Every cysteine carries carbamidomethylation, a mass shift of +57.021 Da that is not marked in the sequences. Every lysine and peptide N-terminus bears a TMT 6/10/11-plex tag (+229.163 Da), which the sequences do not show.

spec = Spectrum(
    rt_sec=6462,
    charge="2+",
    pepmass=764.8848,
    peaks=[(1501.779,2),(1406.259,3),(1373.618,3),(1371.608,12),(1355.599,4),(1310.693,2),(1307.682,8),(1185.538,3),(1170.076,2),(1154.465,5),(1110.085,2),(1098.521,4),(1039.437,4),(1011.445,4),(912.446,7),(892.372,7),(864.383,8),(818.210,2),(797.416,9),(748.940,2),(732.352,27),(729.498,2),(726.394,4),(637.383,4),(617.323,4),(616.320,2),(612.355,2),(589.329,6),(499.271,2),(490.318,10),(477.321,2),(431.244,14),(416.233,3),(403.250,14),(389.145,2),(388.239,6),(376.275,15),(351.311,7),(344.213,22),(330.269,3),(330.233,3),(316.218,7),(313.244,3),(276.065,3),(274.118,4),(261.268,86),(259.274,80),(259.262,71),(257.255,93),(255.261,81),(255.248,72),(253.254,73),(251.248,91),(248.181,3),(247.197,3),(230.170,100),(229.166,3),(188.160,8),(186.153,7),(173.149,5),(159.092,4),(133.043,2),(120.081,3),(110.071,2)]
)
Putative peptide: NSWDCFNK
P(correct): 99%
Mass error: +0.3 ppm | Cleavages seen: 7 of 7 | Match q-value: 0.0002 | Observed mass: 1527.755 Da | Residues whose order the peaks leave open: none
Labelled peaks: immonium F 120.081, immonium C(cam) 133.043, immonium W 159.092, tag ion 230.170, a1 316.218, b1 344.213, y1 376.275, a2 403.250, b2 431.244, y2 490.318, a3 589.329, b3 617.323, y3 637.383, b4 732.352, y4 797.416, a5 864.383, b5 892.372, y5 912.446, y6 1098.521

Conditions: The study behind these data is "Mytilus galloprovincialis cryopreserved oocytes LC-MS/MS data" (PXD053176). The specimen is from Mytilus galloprovincialis. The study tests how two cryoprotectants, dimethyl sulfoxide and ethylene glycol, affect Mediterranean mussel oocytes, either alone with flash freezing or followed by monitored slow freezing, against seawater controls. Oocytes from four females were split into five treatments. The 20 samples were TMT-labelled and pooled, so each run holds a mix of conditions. Sample details: material: oocytes; multiplexed conditions: seawater control, DMSO 1.5 M, ethylene glycol 1.5 M, each cryoprotectant with flash freezing or monitored slow freezing; fraction: 6. Enzyme used for proteolysis: trypsin. Spectrometer: LTQ Orbitrap Elite.